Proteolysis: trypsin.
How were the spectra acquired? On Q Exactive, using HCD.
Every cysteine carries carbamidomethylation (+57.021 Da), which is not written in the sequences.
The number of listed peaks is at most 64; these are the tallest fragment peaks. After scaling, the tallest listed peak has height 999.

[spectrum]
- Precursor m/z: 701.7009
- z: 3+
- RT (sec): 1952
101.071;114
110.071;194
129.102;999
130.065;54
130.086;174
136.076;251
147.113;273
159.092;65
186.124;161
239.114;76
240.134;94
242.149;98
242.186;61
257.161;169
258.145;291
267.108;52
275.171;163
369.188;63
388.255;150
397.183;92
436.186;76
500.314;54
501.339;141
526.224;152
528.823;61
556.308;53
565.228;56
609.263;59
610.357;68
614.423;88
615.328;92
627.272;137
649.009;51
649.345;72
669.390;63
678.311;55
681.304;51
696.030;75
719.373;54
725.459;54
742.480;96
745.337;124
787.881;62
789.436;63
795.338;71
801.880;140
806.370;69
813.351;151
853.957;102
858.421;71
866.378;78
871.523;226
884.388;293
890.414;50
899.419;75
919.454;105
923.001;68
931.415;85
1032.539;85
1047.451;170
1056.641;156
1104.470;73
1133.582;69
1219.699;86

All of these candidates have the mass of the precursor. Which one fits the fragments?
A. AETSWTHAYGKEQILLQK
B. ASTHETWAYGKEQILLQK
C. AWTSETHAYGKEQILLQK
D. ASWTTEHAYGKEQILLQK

Answer: B (ASTHETWAYGKEQILLQK). Matches among the b and y ions: 20 for A, 25 for B, 20 for C and 20 for D.

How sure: almost certain
Peak assignments: 101.071 (immonium Q), 110.071 (immonium H), 129.102 (y1-H2O), 130.086 (y1-NH3), 136.076 (immonium Y), 147.113 (y1), 159.092 (immonium W), 186.124 (internal GK), 239.114 (internal TH), 242.149 (internal QI), 257.161 (y2-H2O), 258.145 (y2-NH3), 267.108 (internal HE), 275.171 (y2), 369.188 (a4), 388.255 (y3), 397.183 (b4), 500.314 (y8^2+), 501.339 (y4), 526.224 (b5), 528.823 (y9^2+), 609.263 (b6-H2O), 610.357 (y10^2+), 614.423 (y5), 615.328 (y15^3+), 627.272 (b6), 649.009 (y16^3+), 649.345 (y16^3+ isotope), 681.304 (b12^2+), 696.030 (parent-NH3^3+), 725.459 (y6-NH3), 742.480 (y6), 745.337 (b13^2+), 789.436 (y13^2+), 795.338 (b7-H2O), 801.880 (b14^2+), 813.351 (b7), 853.957 (y14^2+), 858.421 (b15^2+), 866.378 (b8-H2O), 871.523 (y7), 884.388 (b8), 1047.451 (b9), 1056.641 (y9), 1104.470 (b10), 1219.699 (y10)